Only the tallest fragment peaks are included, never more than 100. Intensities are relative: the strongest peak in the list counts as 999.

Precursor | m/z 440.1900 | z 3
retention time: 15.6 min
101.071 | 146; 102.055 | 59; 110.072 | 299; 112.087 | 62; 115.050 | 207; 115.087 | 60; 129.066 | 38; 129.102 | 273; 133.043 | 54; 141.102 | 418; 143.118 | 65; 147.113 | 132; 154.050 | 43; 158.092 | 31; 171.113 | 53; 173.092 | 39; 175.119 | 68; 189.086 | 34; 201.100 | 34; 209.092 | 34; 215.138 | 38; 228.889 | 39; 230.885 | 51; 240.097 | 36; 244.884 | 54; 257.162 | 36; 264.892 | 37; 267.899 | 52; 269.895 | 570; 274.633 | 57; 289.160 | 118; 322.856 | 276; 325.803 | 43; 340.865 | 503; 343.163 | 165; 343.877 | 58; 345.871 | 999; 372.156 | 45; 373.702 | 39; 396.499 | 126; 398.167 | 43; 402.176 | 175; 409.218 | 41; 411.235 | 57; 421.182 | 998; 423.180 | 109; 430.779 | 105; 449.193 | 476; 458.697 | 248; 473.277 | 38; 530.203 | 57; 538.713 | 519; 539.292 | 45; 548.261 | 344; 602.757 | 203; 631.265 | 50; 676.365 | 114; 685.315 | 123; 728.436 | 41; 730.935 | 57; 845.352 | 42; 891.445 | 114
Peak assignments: 175.12 -> y1, 289.16 -> y3, 449.19 -> y4, 548.26 -> y5, 274.63 -> y5++, 685.32 -> y6, 343.16 -> y6++, 845.35 -> y7, 423.18 -> y7++, 458.70 -> y8++, 538.71 -> y9++, 158.09 -> y1-NH3, 530.20 -> y9-NH3++, 110.07 -> imm(H), 112.09 -> imm(R-NH3), 133.04 -> imm(C(cam))
Potential peptides:
1. K(+114.04)C(+57.02)AC(+57.02)HVC(+57.02)GGR - 99%
Modifications: a diglycine remnant of ubiquitin on K1, carbamidomethylation on C2, carbamidomethylation on C4 and carbamidomethylation on C7; Formula: C49H83N21O16S3; Monoisotopic mass: 1317.5489 Da; Precursor error: -0.5 ppm; Share of listed intensity explained: 29%; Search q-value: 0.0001; Source protein: E3 ubiquitin-protein ligase UHRF1 (Uhrf1, Q8VDF2); Protein's organism: Mus musculus; Precursor neutral mass: 1317.548 Da; Order not fixed by the main ion series: none

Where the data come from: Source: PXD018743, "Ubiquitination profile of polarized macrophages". organism=Mus musculus. The sample: material: macrophages; treatment: vehicle (PBS); extract: K-ε-GG ubiquitin remnant peptide enrichment. Protease for the digest: trypsin. Instrument: Q Exactive (fragmentation by HCD).